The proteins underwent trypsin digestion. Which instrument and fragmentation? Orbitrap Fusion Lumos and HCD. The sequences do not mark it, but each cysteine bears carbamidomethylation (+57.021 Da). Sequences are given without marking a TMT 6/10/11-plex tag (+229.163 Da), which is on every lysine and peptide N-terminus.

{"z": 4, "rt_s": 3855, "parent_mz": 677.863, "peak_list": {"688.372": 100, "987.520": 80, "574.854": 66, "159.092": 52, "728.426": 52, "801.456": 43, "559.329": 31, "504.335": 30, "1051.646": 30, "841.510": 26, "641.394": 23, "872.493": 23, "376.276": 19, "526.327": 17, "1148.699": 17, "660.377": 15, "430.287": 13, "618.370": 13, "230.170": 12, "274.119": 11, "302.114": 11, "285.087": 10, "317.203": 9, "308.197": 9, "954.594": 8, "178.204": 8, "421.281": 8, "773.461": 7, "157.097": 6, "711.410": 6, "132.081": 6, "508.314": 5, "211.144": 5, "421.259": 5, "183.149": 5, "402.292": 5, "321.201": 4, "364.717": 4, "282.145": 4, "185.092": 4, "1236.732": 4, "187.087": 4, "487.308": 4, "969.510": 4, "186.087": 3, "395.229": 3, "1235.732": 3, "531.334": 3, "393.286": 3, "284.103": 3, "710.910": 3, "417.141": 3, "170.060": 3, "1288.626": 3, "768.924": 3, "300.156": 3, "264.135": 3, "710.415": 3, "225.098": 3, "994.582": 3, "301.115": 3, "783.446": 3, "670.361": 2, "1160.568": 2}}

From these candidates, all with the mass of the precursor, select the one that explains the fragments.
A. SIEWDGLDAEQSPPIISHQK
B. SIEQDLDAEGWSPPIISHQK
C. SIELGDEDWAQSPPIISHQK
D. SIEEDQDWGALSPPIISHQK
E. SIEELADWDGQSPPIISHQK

The answer is E.

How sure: 0.99
Explained peaks:
m/z 157.097: int SP-28
m/z 159.092: imm(W)
m/z 183.149: int PI-28
m/z 185.092: int SP
m/z 186.087: int GQ
m/z 211.144: int PI
m/z 225.098: int SH
m/z 230.170: cleaved tag
m/z 264.135: int SPP-18
m/z 274.119: int DW-28
m/z 282.145: int SPP
m/z 300.156: int LAD
m/z 301.115: int DGQ
m/z 302.114: int DW
m/z 308.197: int PPI
m/z 317.203: b1
m/z 321.201: y3^2
m/z 364.717: y4^2
m/z 376.276: y1
m/z 395.229: int SPPI
m/z 402.292: a2
m/z 417.141: int DWD
m/z 421.259: y5^2
m/z 421.281: int PPII
m/z 430.287: b2
m/z 487.308: y2-17
m/z 504.335: y2
m/z 508.314: int PPIIS
m/z 526.327: y7^2
m/z 531.334: a3
m/z 559.329: b3
m/z 574.854: y8^2
m/z 618.370: y9^2
m/z 641.394: y3
m/z 660.377: a4
m/z 670.361: b4-18
m/z 688.372: b4
m/z 710.415: y4-18
m/z 710.910: y11^2
m/z 728.426: y4
m/z 773.461: a5
m/z 783.446: b5-18
m/z 801.456: b5
m/z 841.510: y5
m/z 872.493: b6
m/z 954.594: y6
m/z 969.510: b7-18
m/z 987.520: b7
m/z 1051.646: y7
m/z 1148.699: y8
m/z 1235.732: y9
m/z 1236.732: y9 M+1
m/z 1288.626: b9